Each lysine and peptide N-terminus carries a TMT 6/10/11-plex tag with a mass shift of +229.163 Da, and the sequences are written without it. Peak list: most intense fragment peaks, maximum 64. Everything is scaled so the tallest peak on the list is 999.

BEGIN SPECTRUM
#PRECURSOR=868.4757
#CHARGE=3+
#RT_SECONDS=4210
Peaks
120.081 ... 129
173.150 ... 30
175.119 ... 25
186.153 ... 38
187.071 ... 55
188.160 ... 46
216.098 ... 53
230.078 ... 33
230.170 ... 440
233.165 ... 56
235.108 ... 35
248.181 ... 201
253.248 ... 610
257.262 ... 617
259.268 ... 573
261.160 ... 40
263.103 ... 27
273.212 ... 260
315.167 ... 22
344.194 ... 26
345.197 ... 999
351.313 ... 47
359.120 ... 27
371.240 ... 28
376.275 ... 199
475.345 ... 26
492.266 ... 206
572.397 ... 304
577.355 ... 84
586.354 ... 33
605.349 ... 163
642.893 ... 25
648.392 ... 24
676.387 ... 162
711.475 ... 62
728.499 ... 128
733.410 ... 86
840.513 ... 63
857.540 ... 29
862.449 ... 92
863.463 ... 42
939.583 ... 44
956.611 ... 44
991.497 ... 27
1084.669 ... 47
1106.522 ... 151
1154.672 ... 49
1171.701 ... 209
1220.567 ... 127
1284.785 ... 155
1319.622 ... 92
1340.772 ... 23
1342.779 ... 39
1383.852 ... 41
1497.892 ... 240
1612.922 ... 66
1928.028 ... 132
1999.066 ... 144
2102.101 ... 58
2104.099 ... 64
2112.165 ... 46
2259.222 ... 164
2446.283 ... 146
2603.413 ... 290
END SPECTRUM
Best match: N[Deamidated]FLAGEEDNVISQVERPVK - firm
Molecular formula: C109[13C]8H189N27[15N]2O37
Calculated mass: 2602.4008 Da
Mass error: +1.7 ppm
Matched intensity: 66%
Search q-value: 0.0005
Residues the ladder does not order: none
Peak identities: Imm-F at 120.081, GE internal at 187.071, SQ internal at 216.098, DN internal at 230.078, tag ion at 230.170, FL-CO internal at 233.165, FL internal at 261.160, SQV internal at 315.167, b1 at 345.197, EDN internal at 359.120, y1 at 376.275, y2 at 475.345, b2 at 492.266, y3 at 572.397, a3 at 577.355, y8++ at 586.354, b3 at 605.349, y9++ at 642.893, a4 at 648.392, b4 at 676.387, y4-NH3 at 711.475, y4 at 728.499, b5 at 733.410, y5-NH3 at 840.513, y5 at 857.540, b6 at 862.449, y6-NH3 at 939.583, y6 at 956.611, b7 at 991.497, y7 at 1084.669, b8 at 1106.522, y8-NH3 at 1154.672, y8 at 1171.701, b9 at 1220.567, y9 at 1284.785, b10 at 1319.622, y10 at 1383.852, y11 at 1497.892, y12 at 1612.922, y15 at 1928.028, y16 at 1999.066, y17 at 2112.165, y18 at 2259.222, prec at 2603.413

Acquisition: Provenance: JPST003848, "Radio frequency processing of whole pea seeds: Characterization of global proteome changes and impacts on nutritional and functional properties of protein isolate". Derived from Lathyrus oleraceus subsp. oleraceus. Sample conditions: material: seed protein isolate. Proteins were proteolysed with trypsin. MS used: Q Exactive.